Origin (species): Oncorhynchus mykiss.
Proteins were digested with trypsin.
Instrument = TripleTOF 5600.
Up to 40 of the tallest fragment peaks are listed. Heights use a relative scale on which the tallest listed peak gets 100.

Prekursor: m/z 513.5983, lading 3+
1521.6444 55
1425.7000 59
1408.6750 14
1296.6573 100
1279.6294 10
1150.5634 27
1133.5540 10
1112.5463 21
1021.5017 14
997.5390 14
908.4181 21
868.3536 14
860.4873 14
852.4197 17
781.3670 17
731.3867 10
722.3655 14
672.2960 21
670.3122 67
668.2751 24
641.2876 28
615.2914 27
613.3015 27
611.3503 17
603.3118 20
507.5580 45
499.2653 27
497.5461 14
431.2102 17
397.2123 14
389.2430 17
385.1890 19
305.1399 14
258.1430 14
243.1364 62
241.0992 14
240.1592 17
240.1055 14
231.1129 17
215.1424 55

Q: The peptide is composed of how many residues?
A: 13 residues in total.

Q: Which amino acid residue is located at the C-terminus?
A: The residue is lysine (K).

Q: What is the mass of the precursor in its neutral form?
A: The expression (m/z − 1.00728) × 3 evaluates to 1537.773 Da.

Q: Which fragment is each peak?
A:
- 215.1424: a2
- 243.1364: b2
- 258.1430: y2-H2O
- 389.2430: y3
- 499.2653: y8²⁺
- 613.3015: y10²⁺
- 1112.5463: y9
- 1133.5540: b10-NH3
- 1150.5634: b10
- 1279.6294: y11-NH3
- 1296.6573: y11
- 1408.6750: y12-NH3
- 1425.7000: y12

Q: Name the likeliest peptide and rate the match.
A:
1. LEALDHERADLEK | firm, 99%